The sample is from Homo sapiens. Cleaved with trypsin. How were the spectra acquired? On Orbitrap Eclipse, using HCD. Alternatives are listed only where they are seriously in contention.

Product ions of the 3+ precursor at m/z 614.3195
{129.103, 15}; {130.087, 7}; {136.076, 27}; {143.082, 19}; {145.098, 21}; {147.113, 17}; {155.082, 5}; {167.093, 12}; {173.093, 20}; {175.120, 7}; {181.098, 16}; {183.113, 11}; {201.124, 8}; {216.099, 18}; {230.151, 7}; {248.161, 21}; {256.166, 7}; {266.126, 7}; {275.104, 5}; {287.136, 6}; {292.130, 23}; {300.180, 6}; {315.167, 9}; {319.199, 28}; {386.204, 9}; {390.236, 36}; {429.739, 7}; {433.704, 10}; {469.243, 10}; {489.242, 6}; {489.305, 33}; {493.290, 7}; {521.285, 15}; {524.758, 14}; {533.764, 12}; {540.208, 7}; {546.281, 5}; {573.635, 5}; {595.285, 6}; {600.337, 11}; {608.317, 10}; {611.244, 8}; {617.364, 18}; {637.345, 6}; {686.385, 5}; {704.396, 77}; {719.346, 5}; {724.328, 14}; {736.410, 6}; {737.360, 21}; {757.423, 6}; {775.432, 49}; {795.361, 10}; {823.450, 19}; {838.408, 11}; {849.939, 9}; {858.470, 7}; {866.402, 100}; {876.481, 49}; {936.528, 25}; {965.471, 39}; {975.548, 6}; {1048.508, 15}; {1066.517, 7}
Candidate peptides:
- AALAH[Carbamidomethyl]SEEVTASQVAATK [leaning, 75%]
- another sequence or form [doubtful, 25%]
Measured neutral mass: 1839.937 Da
Peak assignments: 129.103: y1-H2O | 130.087: y1-NH3 | 143.082: b2 | 145.098: internal TA-CO | 147.113: y1 | 155.082: internal TA-H2O | 173.093: internal TA | 183.113: internal VT-H2O | 201.124: internal VT | 216.099: internal SQ | 230.151: y2-H2O | 248.161: y2 | 256.166: b3 | 266.126: internal AH[Carbamidomethyl] | 287.136: internal ASQ | 300.180: y6-H2O++ | 315.167: internal SQV | 319.199: y3 | 386.204: internal ASQV | 390.236: y4 | 429.739: y9-H2O++ | 433.704: b8++ | 489.305: y5 | 493.290: a5 | 521.285: b5 | 524.758: b10-H2O++ | 533.764: b10++ | 540.208: internal H[Carbamidomethyl]SEE | 600.337: y6-NH3 | 608.317: b6 | 617.364: y6 | 686.385: y7-H2O | 704.396: y7 | 719.346: b7-H2O | 737.360: b7 | 757.423: y8-H2O | 775.432: y8 | 838.408: a8 | 849.939: y16++ | 858.470: y9-H2O | 866.402: b8 | 876.481: y9 | 965.471: b9 | 975.548: y10 | 1048.508: b10-H2O | 1066.517: b10